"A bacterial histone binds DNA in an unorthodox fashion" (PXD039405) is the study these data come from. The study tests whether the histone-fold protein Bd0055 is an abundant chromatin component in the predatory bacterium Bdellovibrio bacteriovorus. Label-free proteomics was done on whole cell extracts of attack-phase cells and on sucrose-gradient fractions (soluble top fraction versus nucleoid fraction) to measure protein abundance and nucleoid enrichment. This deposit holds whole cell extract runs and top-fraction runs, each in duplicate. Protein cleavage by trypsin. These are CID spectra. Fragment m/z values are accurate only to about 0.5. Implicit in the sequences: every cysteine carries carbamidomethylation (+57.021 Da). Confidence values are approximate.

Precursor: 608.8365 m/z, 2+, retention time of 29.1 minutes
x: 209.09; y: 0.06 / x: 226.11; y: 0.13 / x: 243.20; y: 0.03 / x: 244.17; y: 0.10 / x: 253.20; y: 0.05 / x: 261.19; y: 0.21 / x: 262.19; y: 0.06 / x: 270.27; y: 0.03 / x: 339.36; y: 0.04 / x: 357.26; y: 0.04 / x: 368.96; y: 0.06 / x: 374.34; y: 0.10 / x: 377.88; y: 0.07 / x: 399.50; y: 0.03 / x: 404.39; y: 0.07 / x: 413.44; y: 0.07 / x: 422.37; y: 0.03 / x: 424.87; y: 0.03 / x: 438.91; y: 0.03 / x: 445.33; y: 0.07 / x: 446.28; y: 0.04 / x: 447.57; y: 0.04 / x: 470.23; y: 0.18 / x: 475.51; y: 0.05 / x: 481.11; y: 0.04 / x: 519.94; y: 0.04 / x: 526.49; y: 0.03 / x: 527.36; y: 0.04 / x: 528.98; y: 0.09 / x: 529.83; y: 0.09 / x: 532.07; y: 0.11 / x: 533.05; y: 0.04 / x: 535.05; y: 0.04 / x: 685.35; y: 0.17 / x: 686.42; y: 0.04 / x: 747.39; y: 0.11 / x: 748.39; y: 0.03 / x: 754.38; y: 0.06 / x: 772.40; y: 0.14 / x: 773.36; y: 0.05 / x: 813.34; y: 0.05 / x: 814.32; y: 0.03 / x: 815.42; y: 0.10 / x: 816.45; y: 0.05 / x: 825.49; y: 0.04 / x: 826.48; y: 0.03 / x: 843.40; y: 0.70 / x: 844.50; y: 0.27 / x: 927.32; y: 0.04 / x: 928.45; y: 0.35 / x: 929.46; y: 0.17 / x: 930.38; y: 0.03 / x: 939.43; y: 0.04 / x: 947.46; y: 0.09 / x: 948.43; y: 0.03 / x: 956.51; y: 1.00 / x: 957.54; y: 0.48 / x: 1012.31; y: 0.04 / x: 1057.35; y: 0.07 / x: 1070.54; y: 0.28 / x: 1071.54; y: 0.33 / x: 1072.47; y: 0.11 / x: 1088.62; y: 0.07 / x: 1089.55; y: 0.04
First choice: IRAESQSAINK
How sure: 0.99
Close rivals: none found
Mods: none | Monoisotopic mass: 1215.6571 Da | Intensity explained: 62% | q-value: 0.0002 | Protein match: Uncharacterized protein (Bd2697, Q6MJS2) | Taxon: Bdellovibrio bacteriovorus | Observed mass: 1215.658 Da | Order not fixed by the main ion series: I1-R2, A3-E4, S5-Q6
Explained peaks: 956.51 -> b(9), 843.40 -> b(8), 957.54 -> b(9) M+1, 1070.54 -> b(10), 844.50 -> b(8) M+1, 261.19 -> y(2), 470.23 -> b(4), 685.35 -> b(6), 772.40 -> b(7), 747.39 -> y(7), 374.34 -> y(3) or y(7)++, 244.17 -> y(2)-NH3, 815.42 -> a(8), 947.46 -> y(9), 445.33 -> y(4), 754.38 -> b(7)-H2O, 253.20 -> b(2)-NH3, 773.36 -> b(7) M+1, 686.42 -> b(6) M+1, 825.49 -> b(8)-H2O, 939.43 -> b(9)-NH3, 357.26 -> y(3)-NH3, 948.43 -> y(9) M+1, 748.39 -> y(7) M+1, 243.20 -> y(2)-H2O, 270.27 -> b(2)